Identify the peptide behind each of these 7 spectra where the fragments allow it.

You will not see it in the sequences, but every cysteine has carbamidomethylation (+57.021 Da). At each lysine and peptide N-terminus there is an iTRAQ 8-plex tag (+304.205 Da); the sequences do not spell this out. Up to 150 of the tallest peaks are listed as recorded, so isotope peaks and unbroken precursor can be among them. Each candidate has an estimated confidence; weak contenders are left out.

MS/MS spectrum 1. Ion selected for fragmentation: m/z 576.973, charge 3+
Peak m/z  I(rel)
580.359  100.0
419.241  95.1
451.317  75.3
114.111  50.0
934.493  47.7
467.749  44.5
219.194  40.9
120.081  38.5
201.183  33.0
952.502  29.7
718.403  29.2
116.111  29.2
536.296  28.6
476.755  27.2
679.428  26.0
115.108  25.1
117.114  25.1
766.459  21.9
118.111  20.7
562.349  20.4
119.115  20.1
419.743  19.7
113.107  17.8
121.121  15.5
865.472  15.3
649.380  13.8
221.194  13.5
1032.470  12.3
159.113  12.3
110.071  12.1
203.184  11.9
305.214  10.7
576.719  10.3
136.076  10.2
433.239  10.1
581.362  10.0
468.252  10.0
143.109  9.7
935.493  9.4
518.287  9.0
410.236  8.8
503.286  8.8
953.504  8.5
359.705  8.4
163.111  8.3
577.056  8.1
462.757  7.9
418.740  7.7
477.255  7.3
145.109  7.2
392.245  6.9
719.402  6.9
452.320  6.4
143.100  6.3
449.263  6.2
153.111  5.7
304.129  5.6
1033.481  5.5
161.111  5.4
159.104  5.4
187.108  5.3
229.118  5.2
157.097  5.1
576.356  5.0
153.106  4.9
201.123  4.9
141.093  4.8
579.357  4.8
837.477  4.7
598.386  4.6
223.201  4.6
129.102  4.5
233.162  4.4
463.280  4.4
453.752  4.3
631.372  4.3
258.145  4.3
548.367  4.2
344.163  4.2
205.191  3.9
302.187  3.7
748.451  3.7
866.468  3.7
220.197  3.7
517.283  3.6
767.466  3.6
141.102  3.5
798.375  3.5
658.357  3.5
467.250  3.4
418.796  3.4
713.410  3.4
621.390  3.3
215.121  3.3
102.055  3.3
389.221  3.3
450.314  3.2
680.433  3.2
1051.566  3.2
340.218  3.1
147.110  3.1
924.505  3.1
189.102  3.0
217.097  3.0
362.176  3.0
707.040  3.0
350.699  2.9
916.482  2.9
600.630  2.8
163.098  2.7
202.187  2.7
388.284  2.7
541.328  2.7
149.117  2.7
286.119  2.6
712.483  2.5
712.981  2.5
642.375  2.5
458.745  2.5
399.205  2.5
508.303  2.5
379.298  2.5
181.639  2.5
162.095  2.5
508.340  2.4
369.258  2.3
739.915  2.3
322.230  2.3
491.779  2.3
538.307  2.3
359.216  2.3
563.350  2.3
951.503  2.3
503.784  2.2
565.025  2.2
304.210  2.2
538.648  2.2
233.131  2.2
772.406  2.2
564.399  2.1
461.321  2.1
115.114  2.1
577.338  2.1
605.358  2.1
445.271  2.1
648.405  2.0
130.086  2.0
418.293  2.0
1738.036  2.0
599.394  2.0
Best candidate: SGSIS(ph)FSVEK
Reliability: 99%
Modifications: phosphorylation on S5
Elemental formula: C59[13C]14H122N17[15N]2O26P
Cleavages seen: 8 of 9
Peak annotations: y2 580.359 | y1 451.317 | tag reporter 114.111 | b7-H3PO4 952.502 | b5-H3PO4 718.403 | tag reporter 116.111 | b3 536.296 | y3 679.428 | tag reporter 115.108 | tag reporter 117.114 | y4 766.459 | tag reporter 118.111 | y2-H2O 562.349 | tag reporter 119.115 | tag reporter 113.107 | tag reporter 121.121 | b6-H3PO4 865.472 | b4 649.380 | b7-H2O 1032.470 | cleaved tag 305.214 | y2 13C 581.362 | b3-H2O 518.287 | b7-H3PO4 13C 953.504 | b1 392.245 | b5-H3PO4 13C 719.402 | y1 13C 452.320 | b2 449.263 | b7-H2O 13C 1033.481 | b4-H2O 631.372 | int(GSI) 258.145 | y4-H2O 748.451 | b6-H3PO4 13C 866.468 | y4 13C 767.466 | b5-H2O 798.375 | a4 621.390 | Imm-E 102.055 | y3 13C 680.433 | b8-H3PO4 1051.566 | y3^2 340.218 | a3 508.303 | y6-H3PO4^2 491.779 | y2-H2O 13C 563.350 | tag reporter 115.114

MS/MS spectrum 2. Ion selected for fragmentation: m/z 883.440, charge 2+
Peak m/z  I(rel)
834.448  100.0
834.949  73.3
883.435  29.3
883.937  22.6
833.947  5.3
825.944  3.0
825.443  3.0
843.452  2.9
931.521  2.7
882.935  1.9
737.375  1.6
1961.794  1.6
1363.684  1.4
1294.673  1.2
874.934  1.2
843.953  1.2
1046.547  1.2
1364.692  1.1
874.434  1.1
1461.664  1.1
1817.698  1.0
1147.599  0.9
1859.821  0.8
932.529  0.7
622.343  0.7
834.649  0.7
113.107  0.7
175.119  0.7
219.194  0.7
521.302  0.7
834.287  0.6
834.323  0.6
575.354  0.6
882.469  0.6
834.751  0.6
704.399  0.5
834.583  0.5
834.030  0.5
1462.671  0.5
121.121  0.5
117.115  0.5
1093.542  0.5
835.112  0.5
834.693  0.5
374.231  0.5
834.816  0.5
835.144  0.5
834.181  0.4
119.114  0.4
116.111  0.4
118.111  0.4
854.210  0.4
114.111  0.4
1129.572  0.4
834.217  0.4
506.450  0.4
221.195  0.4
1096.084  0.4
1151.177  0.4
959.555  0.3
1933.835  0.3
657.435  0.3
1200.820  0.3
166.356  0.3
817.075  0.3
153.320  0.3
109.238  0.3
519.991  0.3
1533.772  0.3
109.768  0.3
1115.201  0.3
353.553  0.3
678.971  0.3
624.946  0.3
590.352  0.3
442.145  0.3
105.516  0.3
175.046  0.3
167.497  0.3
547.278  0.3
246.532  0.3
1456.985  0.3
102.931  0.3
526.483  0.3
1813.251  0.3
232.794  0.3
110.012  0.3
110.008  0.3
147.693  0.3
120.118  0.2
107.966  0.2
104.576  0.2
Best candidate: unidentified

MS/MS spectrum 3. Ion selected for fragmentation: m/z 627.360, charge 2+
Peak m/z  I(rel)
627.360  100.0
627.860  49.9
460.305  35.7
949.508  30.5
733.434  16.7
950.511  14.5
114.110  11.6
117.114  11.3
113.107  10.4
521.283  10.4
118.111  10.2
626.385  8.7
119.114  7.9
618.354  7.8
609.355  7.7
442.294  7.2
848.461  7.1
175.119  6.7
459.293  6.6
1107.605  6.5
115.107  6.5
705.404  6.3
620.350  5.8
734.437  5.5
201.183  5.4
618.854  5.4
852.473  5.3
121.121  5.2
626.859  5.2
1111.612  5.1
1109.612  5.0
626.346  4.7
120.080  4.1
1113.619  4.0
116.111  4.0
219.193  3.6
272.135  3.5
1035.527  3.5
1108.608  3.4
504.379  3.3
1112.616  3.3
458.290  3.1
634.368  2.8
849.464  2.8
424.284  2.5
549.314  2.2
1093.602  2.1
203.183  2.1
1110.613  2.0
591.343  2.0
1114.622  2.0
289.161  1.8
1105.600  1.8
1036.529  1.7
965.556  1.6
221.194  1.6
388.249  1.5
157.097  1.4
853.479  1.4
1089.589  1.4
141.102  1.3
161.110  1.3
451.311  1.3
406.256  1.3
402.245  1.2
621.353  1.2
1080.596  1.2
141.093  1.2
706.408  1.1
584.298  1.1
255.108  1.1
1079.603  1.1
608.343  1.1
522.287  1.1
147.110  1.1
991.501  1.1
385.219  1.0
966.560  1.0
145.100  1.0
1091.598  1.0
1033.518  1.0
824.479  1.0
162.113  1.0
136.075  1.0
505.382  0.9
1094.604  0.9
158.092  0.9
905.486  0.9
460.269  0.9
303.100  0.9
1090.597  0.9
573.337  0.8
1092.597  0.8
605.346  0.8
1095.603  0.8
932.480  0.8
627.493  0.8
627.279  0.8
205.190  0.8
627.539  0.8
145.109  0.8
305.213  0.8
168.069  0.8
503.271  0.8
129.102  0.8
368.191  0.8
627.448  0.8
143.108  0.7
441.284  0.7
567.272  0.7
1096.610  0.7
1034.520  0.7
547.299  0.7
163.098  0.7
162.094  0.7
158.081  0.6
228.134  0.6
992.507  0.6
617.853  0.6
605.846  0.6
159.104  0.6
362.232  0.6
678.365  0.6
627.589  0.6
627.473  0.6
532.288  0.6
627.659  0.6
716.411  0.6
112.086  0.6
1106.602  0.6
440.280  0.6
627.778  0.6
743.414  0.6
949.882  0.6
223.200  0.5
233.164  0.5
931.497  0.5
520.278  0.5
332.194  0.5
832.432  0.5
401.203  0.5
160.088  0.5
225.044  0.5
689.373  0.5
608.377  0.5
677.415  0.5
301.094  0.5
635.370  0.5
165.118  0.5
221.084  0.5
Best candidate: TDIAFLNR
Reliability: 99%
Modifications: only the fixed ones
Elemental formula: C49[13C]7H92N15[15N]O16
Cleavages seen: 7 of 7
Peak annotations: parent^2 627.360 | y6 733.434 | tag reporter 114.110 | tag reporter 117.114 | tag reporter 113.107 | b2 521.283 | tag reporter 118.111 | tag reporter 119.114 | parent-H2O^2 618.354 | y7 848.461 | y1 175.119 | tag reporter 115.107 | b4 705.404 | y5 620.350 | y6 13C 734.437 | parent-H2O^2 13C 618.854 | b5 852.473 | tag reporter 121.121 | tag reporter 116.111 | y2-NH3 272.135 | b3 634.368 | y7 13C 849.464 | y4 549.314 | y2 289.161 | b6 965.556 | b5 13C 853.479 | b1 406.256 | y3 402.245 | y5 13C 621.353 | b7 13C 1080.596 | b4 13C 706.408 | b7 1079.603 | b2 13C 522.287 | y3-NH3 385.219 | b6 13C 966.560 | a5 824.479 | y1-NH3 158.092 | cleaved tag 305.213 | b2-H2O 503.271 | y4-NH3 532.288 | y6-NH3 716.411 | Imm-R-NH3 112.086 | int(IAF) 332.194 | a4 677.415 | b3 13C 635.370

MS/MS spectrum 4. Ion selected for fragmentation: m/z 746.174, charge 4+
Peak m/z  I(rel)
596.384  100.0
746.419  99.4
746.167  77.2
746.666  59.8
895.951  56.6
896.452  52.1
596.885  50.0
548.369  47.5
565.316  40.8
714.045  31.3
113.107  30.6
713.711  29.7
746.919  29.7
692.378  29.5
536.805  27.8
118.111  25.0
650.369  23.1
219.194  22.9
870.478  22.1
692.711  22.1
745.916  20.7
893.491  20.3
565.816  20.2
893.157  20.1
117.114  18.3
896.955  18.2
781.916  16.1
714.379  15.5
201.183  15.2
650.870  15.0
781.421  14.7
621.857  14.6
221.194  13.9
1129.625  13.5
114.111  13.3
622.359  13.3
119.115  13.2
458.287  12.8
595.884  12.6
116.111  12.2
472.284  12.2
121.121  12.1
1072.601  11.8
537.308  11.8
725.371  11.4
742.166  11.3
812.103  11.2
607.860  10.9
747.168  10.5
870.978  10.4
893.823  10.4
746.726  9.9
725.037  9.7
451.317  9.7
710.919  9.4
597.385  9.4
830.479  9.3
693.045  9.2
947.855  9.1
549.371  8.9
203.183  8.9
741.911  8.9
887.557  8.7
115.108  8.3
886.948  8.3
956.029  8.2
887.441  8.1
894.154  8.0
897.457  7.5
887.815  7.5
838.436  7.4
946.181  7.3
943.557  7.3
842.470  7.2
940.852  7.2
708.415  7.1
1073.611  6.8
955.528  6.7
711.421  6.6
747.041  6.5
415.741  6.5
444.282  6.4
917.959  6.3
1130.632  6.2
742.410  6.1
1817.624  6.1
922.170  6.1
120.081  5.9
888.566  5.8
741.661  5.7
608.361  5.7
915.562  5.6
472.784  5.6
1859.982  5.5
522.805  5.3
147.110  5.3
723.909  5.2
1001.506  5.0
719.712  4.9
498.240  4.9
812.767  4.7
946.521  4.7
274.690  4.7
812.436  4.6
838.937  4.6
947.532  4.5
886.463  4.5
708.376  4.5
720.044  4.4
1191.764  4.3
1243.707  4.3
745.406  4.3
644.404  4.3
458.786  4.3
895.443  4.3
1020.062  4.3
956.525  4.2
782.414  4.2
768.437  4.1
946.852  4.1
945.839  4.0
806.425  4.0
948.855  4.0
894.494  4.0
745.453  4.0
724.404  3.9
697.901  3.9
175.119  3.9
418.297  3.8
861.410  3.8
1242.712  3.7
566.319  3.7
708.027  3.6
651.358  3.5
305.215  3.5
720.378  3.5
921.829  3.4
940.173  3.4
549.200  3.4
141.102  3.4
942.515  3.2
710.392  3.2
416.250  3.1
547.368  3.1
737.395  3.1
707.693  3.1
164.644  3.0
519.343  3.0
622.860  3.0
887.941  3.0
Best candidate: RAPSGGIEGLGFDNDPNKPK
Reliability: 99%
Modifications: only the fixed ones
Elemental formula: C110[13C]21H213N36[15N]3O39
Cleavages seen: 13 of 19
Peak annotations: y5^2 596.384 | parent^4 13C 746.419 | parent^4 746.167 | parent^4 13C2 746.666 | b15^2 895.951 | b15^2 13C 896.452 | y5^2 13C 596.885 | y2 548.369 | b9^2 565.316 | tag reporter 113.107 | parent^4 13C3 746.919 | b8^2 536.805 | tag reporter 118.111 | b11^2 650.369 | y10^2 870.478 | b9^2 13C 565.816 | tag reporter 117.114 | b15^2 13C2 896.955 | b13^2 13C 781.916 | b11^2 13C 650.870 | b13^2 781.421 | b10^2 621.857 | b9 1129.625 | tag reporter 114.111 | b10^2 13C 622.359 | tag reporter 119.115 | tag reporter 116.111 | b7^2 472.284 | tag reporter 121.121 | b8 1072.601 | b8^2 13C 537.308 | parent-NH3^4 13C 742.166 | b18^3 812.103 | y10^2 13C 870.978 | y1 451.317 | y7^2 710.919 | y5^2 13C2 597.385 | b6 830.479 | y2 13C 549.371 | parent-NH3^4 741.911 | tag reporter 115.108 | b15-H2O^2 886.948 | y12^2 13C 956.029 | b15-H2O^2 13C 887.441 | b15^2 13C3 897.457 | b14^2 838.436 | b7 943.557 | b8 13C 1073.611 | y12^2 955.528 | y7^2 13C 711.421 | b6^2 415.741 | b9 13C 1130.632 | parent-NH3^4 13C2 742.410 | parent-H2O^4 741.661 | a7 915.562 | b7^2 13C 472.784 | b12^2 723.909 | b17^2 1001.506 | b18^3 13C2 812.767 | y2^2 274.690 | b18^3 13C 812.436 | b14^2 13C 838.937 | y5 1191.764 | b10 13C 1243.707 | int(PNK) 644.404 | y13^2 1020.062 | y12^2 13C2 956.525 | b13^2 13C2 782.414 | y8^2 768.437 | b12^2 13C 724.404 | b10 1242.712 | b9^2 13C2 566.319 | cleaved tag 305.215 | b6^2 13C 416.250 | b10^2 13C2 622.860 | b15-H2O^2 13C2 887.941

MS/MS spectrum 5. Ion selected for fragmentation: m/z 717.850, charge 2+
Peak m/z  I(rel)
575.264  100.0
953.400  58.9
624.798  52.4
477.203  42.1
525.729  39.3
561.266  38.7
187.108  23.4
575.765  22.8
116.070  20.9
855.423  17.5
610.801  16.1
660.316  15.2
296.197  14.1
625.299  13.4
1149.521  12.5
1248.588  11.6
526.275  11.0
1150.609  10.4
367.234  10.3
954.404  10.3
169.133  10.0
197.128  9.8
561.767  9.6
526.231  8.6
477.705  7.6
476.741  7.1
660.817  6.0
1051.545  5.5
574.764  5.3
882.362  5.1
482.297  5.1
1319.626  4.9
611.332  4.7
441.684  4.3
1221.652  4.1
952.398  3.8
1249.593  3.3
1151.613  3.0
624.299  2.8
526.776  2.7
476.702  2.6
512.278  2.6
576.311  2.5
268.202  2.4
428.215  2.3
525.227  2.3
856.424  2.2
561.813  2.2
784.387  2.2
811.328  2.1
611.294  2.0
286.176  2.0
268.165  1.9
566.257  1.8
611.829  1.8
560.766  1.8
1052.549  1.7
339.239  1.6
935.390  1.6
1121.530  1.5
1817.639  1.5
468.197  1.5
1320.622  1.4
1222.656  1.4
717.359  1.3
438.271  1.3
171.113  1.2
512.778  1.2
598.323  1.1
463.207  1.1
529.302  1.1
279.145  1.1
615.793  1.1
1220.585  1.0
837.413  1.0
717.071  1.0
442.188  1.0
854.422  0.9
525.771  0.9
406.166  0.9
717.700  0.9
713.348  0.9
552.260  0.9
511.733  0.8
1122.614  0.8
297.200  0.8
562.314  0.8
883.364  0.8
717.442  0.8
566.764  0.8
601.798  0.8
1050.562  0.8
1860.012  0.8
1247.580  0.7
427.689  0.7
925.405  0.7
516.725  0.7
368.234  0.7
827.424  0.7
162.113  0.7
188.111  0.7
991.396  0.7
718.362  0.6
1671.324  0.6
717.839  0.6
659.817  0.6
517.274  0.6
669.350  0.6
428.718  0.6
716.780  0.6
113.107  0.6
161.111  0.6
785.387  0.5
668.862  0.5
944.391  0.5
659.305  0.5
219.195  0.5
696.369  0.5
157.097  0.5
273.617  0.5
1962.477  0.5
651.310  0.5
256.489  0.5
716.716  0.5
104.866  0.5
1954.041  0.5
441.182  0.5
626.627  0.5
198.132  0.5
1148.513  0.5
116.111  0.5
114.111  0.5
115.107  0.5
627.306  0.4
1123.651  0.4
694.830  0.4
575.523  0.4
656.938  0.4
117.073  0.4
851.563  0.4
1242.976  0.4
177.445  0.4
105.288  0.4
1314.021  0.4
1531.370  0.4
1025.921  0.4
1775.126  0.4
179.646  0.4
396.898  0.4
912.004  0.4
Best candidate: SHS(ph)DAAPVVAP
Reliability: 98%
Modifications: phosphorylation on S3
Elemental formula: C52[13C]7H96N16[15N]O22P
Cleavages seen: 8 of 10
Peak annotations: b8^2 575.264 | b6 953.400 | b9^2 624.798 | b6^2 477.203 | b7^2 525.729 | y2 187.108 | b8^2 13C 575.765 | b6-H3PO4 855.423 | b10^2 660.316 | int(PVV) 296.197 | b9^2 13C 625.299 | b8 1149.521 | b9 1248.588 | b8-H3PO4^2 526.275 | b9-H3PO4 1150.609 | y4-H2O 367.234 | b6 13C 954.404 | int(PV-CO) 169.133 | int(PV) 197.128 | b7^2 13C 526.231 | b6^2 13C 477.705 | b7-H3PO4^2 476.741 | b10^2 13C 660.817 | b8-H3PO4 1051.545 | b5 882.362 | y5 482.297 | b10 1319.626 | b10-H3PO4^2 611.332 | b5^2 441.684 | b10-H3PO4 1221.652 | b9 13C 1249.593 | b9-H3PO4 13C 1151.613 | b8-H3PO4^2 13C 526.776 | b6-H3PO4^2 428.215 | b6-H3PO4 13C 856.424 | b5-H3PO4 784.387 | b4 811.328 | y3 286.176 | y3-H2O 268.165 | b8-H2O^2 566.257 | b10-H3PO4^2 13C 611.829 | b8-H3PO4 13C 1052.549 | b6-H2O 935.390 | a8 1121.530 | b6-H2O^2 468.197 | b10 13C 1320.622 | b10-H3PO4 13C 1222.656 | int(VA) 171.113 | b3-H3PO4 598.323 | b2 529.302 | b9-H2O^2 615.793 | a9 1220.585 | b5^2 13C 442.188 | b4-H3PO4 713.348 | int(PVV) 13C 297.200 | b5 13C 883.364 | b8-H2O^2 13C 566.764 | a6 925.405 | b7-H2O^2 516.725 | y4-H2O 13C 368.234 | y2 13C 188.111 | parent^2 717.839 | b6-H3PO4^2 13C 428.718 | tag reporter 113.107 | b5-H3PO4 13C 785.387 | parent-H3PO4^2 668.862 | b10-H2O^2 651.310 | int(PV) 13C 198.132 | tag reporter 116.111 | tag reporter 114.111 | tag reporter 115.107

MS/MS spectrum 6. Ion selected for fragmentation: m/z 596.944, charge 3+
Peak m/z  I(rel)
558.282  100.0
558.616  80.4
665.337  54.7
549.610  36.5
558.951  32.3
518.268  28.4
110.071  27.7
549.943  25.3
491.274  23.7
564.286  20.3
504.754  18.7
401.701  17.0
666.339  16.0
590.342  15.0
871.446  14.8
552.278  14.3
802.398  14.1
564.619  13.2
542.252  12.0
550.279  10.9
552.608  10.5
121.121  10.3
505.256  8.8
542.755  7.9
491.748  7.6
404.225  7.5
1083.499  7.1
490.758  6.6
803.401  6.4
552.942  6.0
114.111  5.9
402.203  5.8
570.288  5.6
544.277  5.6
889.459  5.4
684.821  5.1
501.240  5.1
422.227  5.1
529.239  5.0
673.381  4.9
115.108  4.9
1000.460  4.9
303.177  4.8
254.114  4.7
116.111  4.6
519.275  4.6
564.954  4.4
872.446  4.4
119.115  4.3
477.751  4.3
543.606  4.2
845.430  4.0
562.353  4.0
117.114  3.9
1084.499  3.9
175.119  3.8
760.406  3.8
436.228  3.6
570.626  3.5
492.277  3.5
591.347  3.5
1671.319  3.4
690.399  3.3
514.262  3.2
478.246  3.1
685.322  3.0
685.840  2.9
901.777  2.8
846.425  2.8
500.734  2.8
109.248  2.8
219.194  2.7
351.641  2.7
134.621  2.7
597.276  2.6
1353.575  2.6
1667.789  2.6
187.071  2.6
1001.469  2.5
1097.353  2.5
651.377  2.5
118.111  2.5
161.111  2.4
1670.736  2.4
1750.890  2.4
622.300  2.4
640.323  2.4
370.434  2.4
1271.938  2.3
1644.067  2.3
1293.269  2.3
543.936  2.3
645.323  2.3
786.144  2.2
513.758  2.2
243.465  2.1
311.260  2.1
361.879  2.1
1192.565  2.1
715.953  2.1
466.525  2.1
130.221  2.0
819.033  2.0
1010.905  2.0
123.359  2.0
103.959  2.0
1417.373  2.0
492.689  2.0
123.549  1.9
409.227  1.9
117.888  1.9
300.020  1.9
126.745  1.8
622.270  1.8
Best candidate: GEVTS(ph)EHFNTAGR
Reliability: 95%
Alternatives: GEVT(ph)SEHFNTAGR [5%]
The fragments leave the site open.
Modifications: phosphorylation on S5
Elemental formula: C65[13C]7H114N22[15N]O28P
Cleavages seen: 8 of 12
Peak annotations, assuming the first: y6 665.337 | y5 518.268 | Imm-H 110.071 | b2 491.274 | parent-H3PO4^3 564.286 | y7^2 401.701 | y6 13C 666.339 | b3 590.342 | y7 802.398 | parent-H3PO4^3 13C 564.619 | tag reporter 121.121 | y4 404.225 | y7 13C 803.401 | tag reporter 114.111 | y7^2 13C 402.203 | b6-H3PO4 889.459 | y5-NH3 501.240 | b4-H2O 673.381 | tag reporter 115.108 | y9-H3PO4 1000.460 | y3 303.177 | tag reporter 116.111 | y5 13C 519.275 | parent-H3PO4^3 13C2 564.954 | tag reporter 119.115 | a3 562.353 | tag reporter 117.114 | y1 175.119 | b2 13C 492.277 | b3 13C 591.347 | y9-H3PO4^2 500.734 | y9-H3PO4 13C 1001.469 | tag reporter 118.111 | b7-H3PO4^2 513.758

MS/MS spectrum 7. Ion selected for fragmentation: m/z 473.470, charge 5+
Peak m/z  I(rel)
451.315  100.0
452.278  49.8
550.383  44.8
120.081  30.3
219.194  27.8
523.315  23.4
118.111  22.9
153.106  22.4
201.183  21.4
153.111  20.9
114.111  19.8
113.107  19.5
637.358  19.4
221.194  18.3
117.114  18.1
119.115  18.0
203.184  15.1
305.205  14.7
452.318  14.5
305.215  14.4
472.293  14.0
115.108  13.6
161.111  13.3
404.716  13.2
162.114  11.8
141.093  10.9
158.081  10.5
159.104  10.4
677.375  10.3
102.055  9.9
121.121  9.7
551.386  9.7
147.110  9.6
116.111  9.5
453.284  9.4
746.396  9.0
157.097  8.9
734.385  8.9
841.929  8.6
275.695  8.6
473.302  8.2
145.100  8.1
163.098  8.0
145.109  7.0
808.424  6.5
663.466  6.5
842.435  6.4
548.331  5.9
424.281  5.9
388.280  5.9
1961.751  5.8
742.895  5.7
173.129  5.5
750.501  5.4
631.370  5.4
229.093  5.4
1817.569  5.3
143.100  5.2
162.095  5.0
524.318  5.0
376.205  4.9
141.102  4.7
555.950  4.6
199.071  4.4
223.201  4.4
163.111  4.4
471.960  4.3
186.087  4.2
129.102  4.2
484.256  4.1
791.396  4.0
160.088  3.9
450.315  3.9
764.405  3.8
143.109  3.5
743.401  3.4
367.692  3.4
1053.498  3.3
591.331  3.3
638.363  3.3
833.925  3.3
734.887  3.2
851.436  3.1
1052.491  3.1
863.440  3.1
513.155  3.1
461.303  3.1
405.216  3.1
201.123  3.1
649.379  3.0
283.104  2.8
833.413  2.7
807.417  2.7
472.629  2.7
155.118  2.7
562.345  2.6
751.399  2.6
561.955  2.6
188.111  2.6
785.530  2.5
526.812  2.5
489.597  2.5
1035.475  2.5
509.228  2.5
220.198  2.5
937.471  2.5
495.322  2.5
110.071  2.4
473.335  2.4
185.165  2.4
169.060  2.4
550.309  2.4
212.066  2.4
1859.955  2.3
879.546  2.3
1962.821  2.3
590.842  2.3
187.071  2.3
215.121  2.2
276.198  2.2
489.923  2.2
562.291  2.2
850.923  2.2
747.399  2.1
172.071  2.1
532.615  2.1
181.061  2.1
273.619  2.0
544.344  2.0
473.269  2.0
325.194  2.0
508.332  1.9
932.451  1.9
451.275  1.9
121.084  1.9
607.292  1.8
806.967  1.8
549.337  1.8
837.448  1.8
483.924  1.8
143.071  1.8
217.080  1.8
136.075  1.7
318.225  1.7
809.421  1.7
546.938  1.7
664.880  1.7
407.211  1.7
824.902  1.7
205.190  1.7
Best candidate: FANNGEDKESLVK
Reliability: 99%
Modifications: only the fixed ones
Elemental formula: C83[13C]21H171N26[15N]3O32
Cleavages seen: 12 of 12
Peak annotations: y1 451.315 | b1 452.278 | y2 550.383 | b2 523.315 | tag reporter 118.111 | tag reporter 114.111 | tag reporter 113.107 | b3 637.358 | tag reporter 117.114 | tag reporter 119.115 | y1 13C 452.318 | cleaved tag 305.215 | tag reporter 115.108 | int(EDK) 677.375 | Imm-E 102.055 | tag reporter 121.121 | y2 13C 551.386 | tag reporter 116.111 | b1 13C 453.284 | int(GEDK) 734.385 | b10-H2O^2 841.929 | y2^2 275.695 | b5 808.424 | y3 663.466 | b10-H2O^2 13C 842.435 | a1 424.281 | b8^2 742.895 | y4 750.501 | int(KES-H2O) 631.370 | b2 13C 524.318 | b5-NH3 791.396 | int(DKES) 764.405 | b8^2 13C 743.401 | b7 13C 1053.498 | b3 13C 638.363 | b10^2 13C 851.436 | b7 1052.491 | int(KES) 649.379 | b9^2 807.417 | b4 751.399 | b6 937.471 | a2 495.322 | y5 879.546 | y2^2 13C 276.198 | b10^2 850.923 | y9^2 806.967 | b5 13C 809.421

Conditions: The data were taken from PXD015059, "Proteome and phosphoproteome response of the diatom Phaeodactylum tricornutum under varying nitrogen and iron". The biological material was derived from Phaeodactylum tricornutum. Spectra from LTQ Orbitrap Velos.